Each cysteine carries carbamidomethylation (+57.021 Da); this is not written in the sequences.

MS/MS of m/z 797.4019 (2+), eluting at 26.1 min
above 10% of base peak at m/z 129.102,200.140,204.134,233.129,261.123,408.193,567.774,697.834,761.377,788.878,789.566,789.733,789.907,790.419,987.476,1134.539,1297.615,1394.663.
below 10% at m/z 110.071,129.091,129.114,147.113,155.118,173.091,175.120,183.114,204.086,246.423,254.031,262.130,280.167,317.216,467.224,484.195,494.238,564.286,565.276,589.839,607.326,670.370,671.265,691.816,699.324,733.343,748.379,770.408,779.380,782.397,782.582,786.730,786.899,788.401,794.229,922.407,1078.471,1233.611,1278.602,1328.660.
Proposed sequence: AKPYFPESQNDIGK [confident]
PTMs: none
Molecular formula: C72H108N18O23
Matched intensity: 70%
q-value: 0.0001
Precursor neutral mass: 1592.789 Da
Order taken from the database: A1-K2, P6-E7, S8-D11
Fragment matches: 147.11 is y(1), 204.13 is y(2), 317.22 is y(3), 761.38 is y(7), 987.48 is y(9), 494.24 is y(9)++, 1134.54 is y(10), 567.77 is y(10)++, 1297.62 is y(11), 1394.66 is y(12), 697.83 is y(12)++, 200.14 is b(2), 607.33 is b(5), 129.10 is y(1)-H2O, 183.11 is b(2)-NH3, 280.17 is b(3)-NH3, 788.40 is precursor-H2O++, 788.88 is precursor-NH3++, 233.13 is internal PY-CO, 261.12 is internal PY, 408.19 is internal PYF, 671.27 is internal PESQND

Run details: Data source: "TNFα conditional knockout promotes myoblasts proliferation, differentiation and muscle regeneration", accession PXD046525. Sample: Mus musculus. Conditions of this sample: material: primary myoblasts; genotype: floxed control (Tnf flox); time: 2 days differentiation; extract: nuclear protein fraction. The peptides come from proteins digested with trypsin. MS instrument: Orbitrap Exploris 480 | fragmentation: HCD.